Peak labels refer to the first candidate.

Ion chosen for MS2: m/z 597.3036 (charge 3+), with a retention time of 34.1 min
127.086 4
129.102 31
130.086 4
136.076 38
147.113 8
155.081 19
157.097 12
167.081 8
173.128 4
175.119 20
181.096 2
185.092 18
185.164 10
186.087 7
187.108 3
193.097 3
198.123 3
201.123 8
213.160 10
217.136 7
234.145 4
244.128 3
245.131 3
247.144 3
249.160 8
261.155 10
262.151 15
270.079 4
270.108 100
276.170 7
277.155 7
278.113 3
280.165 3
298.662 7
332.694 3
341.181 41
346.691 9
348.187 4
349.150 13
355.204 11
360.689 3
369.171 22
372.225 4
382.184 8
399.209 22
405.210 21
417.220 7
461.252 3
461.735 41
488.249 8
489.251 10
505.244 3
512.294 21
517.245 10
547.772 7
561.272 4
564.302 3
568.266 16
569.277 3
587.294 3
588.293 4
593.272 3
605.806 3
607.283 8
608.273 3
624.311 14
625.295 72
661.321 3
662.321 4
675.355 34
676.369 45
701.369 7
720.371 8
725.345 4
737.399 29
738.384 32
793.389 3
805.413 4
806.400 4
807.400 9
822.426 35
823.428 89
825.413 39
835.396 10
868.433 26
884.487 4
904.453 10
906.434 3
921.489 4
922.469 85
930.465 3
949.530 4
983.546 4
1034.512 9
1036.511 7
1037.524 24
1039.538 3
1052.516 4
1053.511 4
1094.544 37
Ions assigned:
  147.113 y1
  261.155 y2
  348.187 y3
  405.210 y4
  568.266 y5
  625.295 y6
  738.384 y7
  825.413 y8
  922.469 y9
  461.735 y9 2+
  1053.511 y10
  276.170 b2
  461.252 b4
  624.311 b5
  737.399 b6
  868.433 b7
  1052.516 b9
  129.102 y1-H2O
  130.086 y1-NH3
  244.128 y2-NH3
  608.273 y6-NH3
  807.400 y8-H2O
  904.453 y9-H2O
  607.283 b5-NH3
  720.371 b6-NH3
  360.689 b6-NH3 2+
  1034.512 b9-H2O
  278.113 int(GYG)
  349.150 int(GQY)
  505.244 int(YLMP)
  136.076 imm Y
Putative peptide: FKGQYLMPSIGYGSNK 99%
Chemical formula: C82H124N20O23S | Monoisotopic mass: 1788.8869 Da | Error: +1.2 ppm | Explained intensity: 40% | Cleavages seen: 13 of 15 | Stretches of unproven order: F1-K2, G3-Q4

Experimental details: Enzymatic digestion was performed using trypsin. The instrument was Q Exactive Plus.